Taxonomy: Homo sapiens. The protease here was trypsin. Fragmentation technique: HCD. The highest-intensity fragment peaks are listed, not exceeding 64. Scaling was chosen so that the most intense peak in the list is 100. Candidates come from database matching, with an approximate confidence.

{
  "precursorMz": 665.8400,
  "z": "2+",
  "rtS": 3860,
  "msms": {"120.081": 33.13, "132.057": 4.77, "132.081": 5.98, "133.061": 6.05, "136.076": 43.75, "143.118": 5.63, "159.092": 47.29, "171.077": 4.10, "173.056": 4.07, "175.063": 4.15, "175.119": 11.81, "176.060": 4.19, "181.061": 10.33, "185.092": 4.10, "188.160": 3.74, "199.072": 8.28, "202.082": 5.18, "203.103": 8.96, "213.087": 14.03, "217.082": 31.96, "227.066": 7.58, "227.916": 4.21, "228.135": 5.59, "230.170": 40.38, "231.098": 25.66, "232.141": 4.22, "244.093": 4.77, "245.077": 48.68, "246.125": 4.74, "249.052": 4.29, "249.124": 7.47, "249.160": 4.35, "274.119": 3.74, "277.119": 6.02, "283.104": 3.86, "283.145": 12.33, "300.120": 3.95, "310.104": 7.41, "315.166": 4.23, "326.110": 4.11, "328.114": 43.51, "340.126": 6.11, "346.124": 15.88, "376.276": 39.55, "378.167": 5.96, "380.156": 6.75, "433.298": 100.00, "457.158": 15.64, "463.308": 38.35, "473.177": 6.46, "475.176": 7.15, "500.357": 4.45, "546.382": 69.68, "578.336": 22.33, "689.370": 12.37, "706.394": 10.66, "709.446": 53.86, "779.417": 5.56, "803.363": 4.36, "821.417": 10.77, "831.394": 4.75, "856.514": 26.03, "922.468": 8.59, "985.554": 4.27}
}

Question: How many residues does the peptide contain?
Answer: Residues: 9.

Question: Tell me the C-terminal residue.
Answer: That is lysine (K).

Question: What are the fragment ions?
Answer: 120.081 = imm. F, 136.076 = imm. Y, 203.103 = ET-CO internal, 213.087 = ET-H2O internal, 217.082 = a2, 227.066 = b2-H2O, 230.170 = cleaved tag, 231.098 = ET internal, 245.077 = b2, 249.124 = EF-CO internal, 277.119 = EF internal, 328.114 = b3-H2O, 346.124 = b3, 376.276 = y1, 378.167 = TEF internal, 433.298 = y2, 457.158 = b4-H2O, 546.382 = y3, 709.446 = y4, 856.514 = y5, 985.554 = y6

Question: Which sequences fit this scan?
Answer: DETEFYLGK(tmt) [almost certain, 99%]

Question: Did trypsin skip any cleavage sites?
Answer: There are none.